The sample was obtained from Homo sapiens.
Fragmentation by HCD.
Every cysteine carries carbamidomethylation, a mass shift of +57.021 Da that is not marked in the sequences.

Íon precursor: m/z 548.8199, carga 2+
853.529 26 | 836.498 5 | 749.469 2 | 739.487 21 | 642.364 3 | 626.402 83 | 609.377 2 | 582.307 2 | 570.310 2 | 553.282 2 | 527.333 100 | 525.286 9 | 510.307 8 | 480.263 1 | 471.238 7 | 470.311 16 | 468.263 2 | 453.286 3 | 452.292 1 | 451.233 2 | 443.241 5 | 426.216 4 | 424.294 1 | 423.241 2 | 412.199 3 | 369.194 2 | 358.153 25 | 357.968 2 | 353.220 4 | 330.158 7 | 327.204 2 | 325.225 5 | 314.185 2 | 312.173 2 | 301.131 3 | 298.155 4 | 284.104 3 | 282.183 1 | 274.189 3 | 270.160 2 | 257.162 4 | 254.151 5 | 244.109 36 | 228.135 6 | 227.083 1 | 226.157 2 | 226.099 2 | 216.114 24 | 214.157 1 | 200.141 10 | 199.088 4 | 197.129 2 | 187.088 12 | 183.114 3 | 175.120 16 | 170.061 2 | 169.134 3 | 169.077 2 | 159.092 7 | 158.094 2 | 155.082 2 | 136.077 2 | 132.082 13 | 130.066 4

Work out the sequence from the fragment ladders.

The 2+ precursor at m/z 548.8199 corresponds to a neutral mass of 1095.625 Da.

y ions read from the C-terminal end; the starting point is water plus a proton (19.018):
y1 175.120: +156.102 = R
y2 274.189: +99.069 = V
y4 470.311: +196.122 = perhaps P + V (order unknown)
y5 527.333: +57.022 = G
y6 626.402: +99.069 = V
y7 739.487: +113.085 = L/I
y8 853.529: +114.042 = N
Subtracting the last y ion from MH+: 243.10 = perhaps D + K, or D + Q, or E + N, or G + W (order unknown)

Start at 1.007 (a proton) and follow the b series from the N-terminus:
b2 244.109: +243.102 = perhaps D + Q, or E + N, or G + W (order unknown)
b3 358.153: +114.044 = N
b4 471.238: +113.085 = L/I
b5 570.310: +99.072 = V

These steps get as far as <gap 243.102>NLVG<gap 196.122>VR, leaving the gaps open. Mass does not tell L from I, so L stands for either.

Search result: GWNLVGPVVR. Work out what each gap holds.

243.102 Da is GW, whose residues add up to 243.101.
196.122 Da is PV, whose residues add up to 196.121.
Peptide mass: 1095.619 Da (calculated).

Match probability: 0.99
Interpreted peaks: y1 = 175.120; y2 = 274.189; y4 = 470.311; y5 = 527.333; y6 = 626.402; y7 = 739.487; y8 = 853.529; b2 = 244.109; b3 = 358.153; b4 = 471.238; b5 = 570.310; y1-NH3 = 158.094; y2-NH3 = 257.162; y4-NH3 = 453.286; y5-NH3 = 510.307; y6-NH3 = 609.377; y8-NH3 = 836.498; b2-H2O = 226.099; b5-NH3 = 553.282; a2 = 216.114; a3 = 330.158; a4 = 443.241; int GP = 155.082; int PV-CO = 169.134; int PV = 197.129; int NL-CO = 200.141; int NL = 228.135; int VGP = 254.151; int WN = 301.131; int NLV = 327.204; int VGPV = 353.220; immonium W = 159.092